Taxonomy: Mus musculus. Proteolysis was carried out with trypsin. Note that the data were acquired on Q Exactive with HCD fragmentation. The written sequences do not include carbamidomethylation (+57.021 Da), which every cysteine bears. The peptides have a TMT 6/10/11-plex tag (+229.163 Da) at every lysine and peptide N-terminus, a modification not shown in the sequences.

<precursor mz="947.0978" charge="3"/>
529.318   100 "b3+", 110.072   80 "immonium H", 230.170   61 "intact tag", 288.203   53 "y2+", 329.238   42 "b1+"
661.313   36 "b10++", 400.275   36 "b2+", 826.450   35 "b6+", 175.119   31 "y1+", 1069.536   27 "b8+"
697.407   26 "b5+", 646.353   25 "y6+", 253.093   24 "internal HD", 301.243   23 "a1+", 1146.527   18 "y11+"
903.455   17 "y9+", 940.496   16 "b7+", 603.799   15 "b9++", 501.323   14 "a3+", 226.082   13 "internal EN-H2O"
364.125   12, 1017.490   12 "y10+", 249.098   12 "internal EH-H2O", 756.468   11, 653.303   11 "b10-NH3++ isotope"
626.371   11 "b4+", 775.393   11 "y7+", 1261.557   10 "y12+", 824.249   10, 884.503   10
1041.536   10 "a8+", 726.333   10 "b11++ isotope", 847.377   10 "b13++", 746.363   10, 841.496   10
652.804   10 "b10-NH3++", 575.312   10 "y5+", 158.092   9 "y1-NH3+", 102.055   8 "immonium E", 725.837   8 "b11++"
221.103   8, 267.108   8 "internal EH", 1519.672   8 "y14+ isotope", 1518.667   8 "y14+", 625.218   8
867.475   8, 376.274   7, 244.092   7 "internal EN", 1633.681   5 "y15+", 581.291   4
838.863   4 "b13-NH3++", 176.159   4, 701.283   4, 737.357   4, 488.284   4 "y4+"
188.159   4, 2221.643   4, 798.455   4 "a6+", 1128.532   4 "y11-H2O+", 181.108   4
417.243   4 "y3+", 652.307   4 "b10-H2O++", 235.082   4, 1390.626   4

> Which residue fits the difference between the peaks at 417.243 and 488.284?
The gap equals 71.041 and corresponds to alanine (A), which has a residue mass of 71.037.

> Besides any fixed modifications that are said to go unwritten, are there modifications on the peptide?
No, nothing to report.

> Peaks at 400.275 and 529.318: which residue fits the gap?
Taking the difference yields 129.043, in agreement with glutamate (E), residue mass 129.043.

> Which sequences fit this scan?
VAEPAENEHDEQDENGAEASAELR (99%)

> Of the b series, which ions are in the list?
b1, b2, b3, b4, b5, b6, b7, b8, b9, b10, b11 and b13.

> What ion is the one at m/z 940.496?
The ion b7+ accounts for m/z 940.496: the first 7 residues (VAEPAEN), charge 1+.